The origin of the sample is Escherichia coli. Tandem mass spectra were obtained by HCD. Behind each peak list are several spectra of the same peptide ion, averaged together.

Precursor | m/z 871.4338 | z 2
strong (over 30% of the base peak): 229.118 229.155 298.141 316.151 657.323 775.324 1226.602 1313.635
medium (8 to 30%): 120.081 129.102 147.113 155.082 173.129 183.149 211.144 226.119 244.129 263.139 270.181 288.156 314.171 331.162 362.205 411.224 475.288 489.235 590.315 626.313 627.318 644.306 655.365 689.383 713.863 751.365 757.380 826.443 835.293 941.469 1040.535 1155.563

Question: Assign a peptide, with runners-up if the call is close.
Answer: DLSISADVDHVDLGSAK
Estimated confidence: very high, 99%

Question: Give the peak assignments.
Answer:
1313.635,y13
298.141,b3-H2O
316.151,b3
229.118,b2
657.323,y13(2+)
1226.602,y12
826.443,y8
941.469,y9
1155.563,y11
757.380,y15(2+)
129.102,y1-H2O
475.288,y5
590.315,y6
411.224,b4-H2O
147.113,y1
1040.535,y10
689.383,y7
713.863,y14(2+)
288.156,a3
362.205,y4

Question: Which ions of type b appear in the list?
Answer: b2 and b3.

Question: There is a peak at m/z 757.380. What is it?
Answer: m/z 757.380 = y15(2+); the last 15 residues (SISADVDHVDLGSAK), charge 2+.

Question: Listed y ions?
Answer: y1, y4, y5, y6, y7, y8, y9, y10, y11, y12, y13, y14 and y15.